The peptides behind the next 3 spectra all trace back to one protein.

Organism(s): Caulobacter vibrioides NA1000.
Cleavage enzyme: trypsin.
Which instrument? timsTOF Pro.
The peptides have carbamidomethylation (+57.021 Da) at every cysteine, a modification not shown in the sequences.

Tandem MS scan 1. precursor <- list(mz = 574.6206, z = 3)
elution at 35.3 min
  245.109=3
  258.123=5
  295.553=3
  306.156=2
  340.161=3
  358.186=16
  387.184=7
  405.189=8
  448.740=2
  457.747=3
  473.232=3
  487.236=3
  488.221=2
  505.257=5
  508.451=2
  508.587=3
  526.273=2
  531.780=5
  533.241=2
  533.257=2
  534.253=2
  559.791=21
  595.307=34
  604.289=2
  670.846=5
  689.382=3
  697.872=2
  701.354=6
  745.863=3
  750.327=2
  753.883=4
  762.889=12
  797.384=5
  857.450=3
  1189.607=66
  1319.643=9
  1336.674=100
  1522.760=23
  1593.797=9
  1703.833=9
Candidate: GAAWFAGFGRPNNAGTK
Confidence: confident
Fragment assignments: int AW 258.123 | y9-H2O++ 448.740 | y9++ 457.747 | y5-NH3+ 473.232 | a5+ 505.257 | b5+ 533.257 | b11++ 559.791 | y12++ 595.307 | b6+ 604.289 | y7+ 701.354 | y8+ 857.450 | y12+ 1189.607 | y13-NH3+ 1319.643 | y13+ 1336.674 | y14+ 1522.760 | y15+ 1593.797

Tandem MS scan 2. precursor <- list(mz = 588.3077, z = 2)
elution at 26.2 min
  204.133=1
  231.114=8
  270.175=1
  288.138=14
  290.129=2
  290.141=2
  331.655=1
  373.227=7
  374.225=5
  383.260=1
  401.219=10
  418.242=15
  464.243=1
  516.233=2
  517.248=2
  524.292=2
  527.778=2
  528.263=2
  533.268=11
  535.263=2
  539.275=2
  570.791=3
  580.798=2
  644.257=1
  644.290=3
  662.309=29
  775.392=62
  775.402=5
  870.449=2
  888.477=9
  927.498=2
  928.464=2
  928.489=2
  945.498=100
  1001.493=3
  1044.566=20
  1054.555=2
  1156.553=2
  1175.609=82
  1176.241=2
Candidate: MVGILEDKDR
Confidence: confident
Fragment assignments: b2+ 231.114 | b3+ 288.138 | y2+ 290.141 | y5++ 331.655 | a4+ 373.227 | b4+ 401.219 | y3+ 418.242 | y8-H2O++ 464.243 | y4-NH3+ 516.233 | y4+ 533.268 | y5-H2O+ 644.290 | y5+ 662.309 | y6+ 775.392 | y7+ 888.477 | y8-H2O+ 927.498 | y8-NH3+ 928.464 | y8+ 945.498 | b9+ 1001.493 | y9+ 1044.566 | parent+ 1175.609

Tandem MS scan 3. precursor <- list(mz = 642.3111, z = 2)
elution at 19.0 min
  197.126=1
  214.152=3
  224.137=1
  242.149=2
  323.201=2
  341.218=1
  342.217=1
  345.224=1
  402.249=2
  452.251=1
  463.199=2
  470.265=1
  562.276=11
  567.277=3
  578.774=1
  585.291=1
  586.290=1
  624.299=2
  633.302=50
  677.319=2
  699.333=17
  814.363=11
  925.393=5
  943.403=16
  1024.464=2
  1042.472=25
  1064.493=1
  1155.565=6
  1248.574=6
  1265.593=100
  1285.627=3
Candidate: QLVEDHCGGIR
Confidence: confident
Fragment assignments: a2+ 214.152 | b2-H2O+ 224.137 | b2+ 242.149 | b3+ 341.218 | y3+ 345.224 | y4+ 402.249 | b4-H2O+ 452.251 | y8-H2O++ 463.199 | b4+ 470.265 | y5+ 562.276 | b5-H2O+ 567.277 | b5+ 585.291 | parent-H2O++ 633.302 | y6+ 699.333 | y7+ 814.363 | y8-H2O+ 925.393 | y8+ 943.403 | y9-H2O+ 1024.464 | y9+ 1042.472 | y10+ 1155.565

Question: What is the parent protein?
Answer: NADH-quinone oxidoreductase subunit F (nuoF, A0A0H3C9B9).

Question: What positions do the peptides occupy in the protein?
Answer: MVGILEDKDR (1-10), GAAWFAGFGRPNNAGTK (228-244), QLVEDHCGGIR (268-278).

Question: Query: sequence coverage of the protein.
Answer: Sequence coverage is 9% (38 of 439 residues).